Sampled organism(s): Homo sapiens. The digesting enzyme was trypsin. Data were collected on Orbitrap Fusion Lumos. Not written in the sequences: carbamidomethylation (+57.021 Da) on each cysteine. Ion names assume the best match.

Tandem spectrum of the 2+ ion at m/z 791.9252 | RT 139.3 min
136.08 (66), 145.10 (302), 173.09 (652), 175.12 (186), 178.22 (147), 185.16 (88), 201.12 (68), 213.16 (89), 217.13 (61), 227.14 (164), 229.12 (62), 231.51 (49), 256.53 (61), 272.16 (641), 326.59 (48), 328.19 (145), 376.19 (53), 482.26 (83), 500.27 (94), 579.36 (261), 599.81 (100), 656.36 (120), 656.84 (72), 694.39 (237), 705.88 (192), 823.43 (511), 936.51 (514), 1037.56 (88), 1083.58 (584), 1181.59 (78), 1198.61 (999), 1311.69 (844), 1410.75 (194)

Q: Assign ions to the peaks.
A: 175.12 -> y1 | 579.36 -> y4 | 694.39 -> y5 | 823.43 -> y6 | 936.51 -> y7 | 1083.58 -> y8 | 1198.61 -> y9 | 599.81 -> y9^2 | 1311.69 -> y10 | 1410.75 -> y11 | 705.88 -> y11^2 | 173.09 -> b2 | 272.16 -> b3 | 500.27 -> b5 | 1181.59 -> y9-NH3 | 482.26 -> b5-H2O | 145.10 -> a2 | 185.16 -> int VL-CO | 201.12 -> int LD-CO | 213.16 -> int VL | 229.12 -> int LD | 328.19 -> int VLD | 376.19 -> int LDF | 136.08 -> imm. Y

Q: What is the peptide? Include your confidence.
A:
1. TAVLDFIEDYLKR | 0.99

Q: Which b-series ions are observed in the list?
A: b2, b3 and b5.

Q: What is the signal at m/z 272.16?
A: The peak at m/z 272.16 comes from b3, that is, the first 3 residues (TAV), charge 1+.